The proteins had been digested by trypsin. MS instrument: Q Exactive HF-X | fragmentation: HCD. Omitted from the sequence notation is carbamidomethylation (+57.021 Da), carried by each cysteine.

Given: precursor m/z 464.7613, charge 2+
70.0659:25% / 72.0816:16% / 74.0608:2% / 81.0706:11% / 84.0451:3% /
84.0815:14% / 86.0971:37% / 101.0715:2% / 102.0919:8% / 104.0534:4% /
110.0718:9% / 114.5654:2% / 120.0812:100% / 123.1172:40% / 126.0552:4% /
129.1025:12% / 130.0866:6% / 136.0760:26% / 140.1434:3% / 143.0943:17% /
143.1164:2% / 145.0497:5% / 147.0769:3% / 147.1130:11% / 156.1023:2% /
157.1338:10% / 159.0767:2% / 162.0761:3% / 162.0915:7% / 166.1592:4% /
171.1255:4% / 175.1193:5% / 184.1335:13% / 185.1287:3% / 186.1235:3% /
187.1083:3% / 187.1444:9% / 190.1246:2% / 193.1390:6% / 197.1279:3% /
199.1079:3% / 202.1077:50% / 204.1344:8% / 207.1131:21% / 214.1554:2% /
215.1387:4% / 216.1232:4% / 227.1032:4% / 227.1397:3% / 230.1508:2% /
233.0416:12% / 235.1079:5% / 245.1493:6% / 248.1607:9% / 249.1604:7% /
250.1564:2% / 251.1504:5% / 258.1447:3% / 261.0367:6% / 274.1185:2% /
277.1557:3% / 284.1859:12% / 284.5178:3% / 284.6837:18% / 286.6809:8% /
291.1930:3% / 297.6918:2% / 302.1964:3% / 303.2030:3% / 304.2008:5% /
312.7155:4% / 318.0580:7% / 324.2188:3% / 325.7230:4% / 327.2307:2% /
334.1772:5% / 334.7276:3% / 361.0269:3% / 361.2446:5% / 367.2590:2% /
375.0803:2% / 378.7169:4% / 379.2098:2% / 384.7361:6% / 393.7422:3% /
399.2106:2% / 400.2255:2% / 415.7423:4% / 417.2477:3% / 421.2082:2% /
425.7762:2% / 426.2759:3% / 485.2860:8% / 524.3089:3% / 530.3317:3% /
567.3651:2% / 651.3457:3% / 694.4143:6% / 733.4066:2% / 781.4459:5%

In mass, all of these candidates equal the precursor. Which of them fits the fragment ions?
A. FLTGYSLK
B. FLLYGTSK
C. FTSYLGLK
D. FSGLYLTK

Option D, FSGLYLTK. Ion types: b and y; matched: 2 for A, 2 for B, 2 for C and 7 for D.

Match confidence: high
Labelled peaks: 74.0608 [immonium T] | 84.0815 [immonium K-17] | 86.0971 [immonium L/I] | 120.0812 [immonium F] | 129.1025 [y1-18] | 130.0866 [y1-17] | 136.0760 [immonium Y] | 147.1130 [y1] | 207.1131 [a2] | 230.1508 [y2-18] | 235.1079 [b2] | 248.1607 [y2] | 258.1447 [int SGL] | 274.1185 [b3-18] | 334.1772 [int GLY] | 361.2446 [y3] | 421.2082 [int SGLY] | 524.3089 [y4] | 694.4143 [y6] | 781.4459 [y7]